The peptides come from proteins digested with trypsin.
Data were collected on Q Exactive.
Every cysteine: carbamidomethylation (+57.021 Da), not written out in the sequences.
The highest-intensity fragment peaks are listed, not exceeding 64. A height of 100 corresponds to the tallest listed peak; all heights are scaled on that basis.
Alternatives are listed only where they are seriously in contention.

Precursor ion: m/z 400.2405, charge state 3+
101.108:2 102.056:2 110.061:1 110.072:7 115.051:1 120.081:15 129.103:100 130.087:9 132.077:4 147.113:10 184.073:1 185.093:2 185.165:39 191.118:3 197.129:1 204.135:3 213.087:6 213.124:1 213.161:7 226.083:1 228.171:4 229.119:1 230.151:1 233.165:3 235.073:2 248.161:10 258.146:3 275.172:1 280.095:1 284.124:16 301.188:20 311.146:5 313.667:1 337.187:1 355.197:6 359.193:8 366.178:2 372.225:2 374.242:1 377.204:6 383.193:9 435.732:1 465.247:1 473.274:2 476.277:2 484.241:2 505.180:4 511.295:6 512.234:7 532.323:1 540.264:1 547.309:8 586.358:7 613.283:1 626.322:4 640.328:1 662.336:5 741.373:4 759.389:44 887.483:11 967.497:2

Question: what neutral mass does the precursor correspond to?
1197.700 Da, where the mass equals 3 times (m/z − 1.00728).

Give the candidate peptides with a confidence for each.
VLVKPDAVETK
P(correct): 99%
Not ruled out: nothing close

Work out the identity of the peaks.
129.103 y1-H2O, 759.389 y7, 185.165 a2, 284.124 int(PDA), 887.483 y8, 147.113 y1, 248.161 y2, 130.087 y1-NH3, 383.193 int(PDAV), 359.193 y3-H2O, 547.309 y5, 512.234 int(PDAVE), 213.161 b2, 377.204 y3, 662.336 y6, 741.373 y7-H2O, 102.056 imm E, 101.108 imm K, 476.277 y4, 230.151 y2-H2O, 435.732 y8-NH3++, 613.283 int(PDAVET)
Likely also present: VIITAPGK, 2+, precursor 399.76. Ions: 204.135 y2, 301.188 y3, 372.225 y4, 473.274 y5, 586.358 y6